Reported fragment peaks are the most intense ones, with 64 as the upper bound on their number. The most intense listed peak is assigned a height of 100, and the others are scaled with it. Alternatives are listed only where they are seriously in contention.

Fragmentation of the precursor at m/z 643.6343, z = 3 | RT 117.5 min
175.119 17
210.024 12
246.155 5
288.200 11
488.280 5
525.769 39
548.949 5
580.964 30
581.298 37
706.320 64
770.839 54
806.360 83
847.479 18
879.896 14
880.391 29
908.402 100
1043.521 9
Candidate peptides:
#1 IGFAEGEVNRC[Carbamidomethyl]DTFSAR	very high
PTMs: carbamidomethylation on C11
Precursor neutral mass: 1927.881 Da
Order not shown by the fragments: G6-D12, T13-S15
Interpreted peaks: 908.402 = y16^2 | 806.360 = y14^2 | 706.320 = y12^2 | 770.839 = y13^2 | 581.298 = y5 | 880.391 = y15^2 iso1 | 175.119 = y1 | 879.896 = y15^2 | 246.155 = y2

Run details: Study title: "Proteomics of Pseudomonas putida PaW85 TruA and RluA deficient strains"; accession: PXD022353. Taxonomy: Pseudomonas putida KT2440. Experimental condition: strain: PaW85 (KT2440 isogenic); material: whole cells; genotype: truA deletion; medium: M9 glucose + casamino acids; time: mid-log phase. Protein digestion was performed with trypsin. Source instrument: LTQ Orbitrap XL.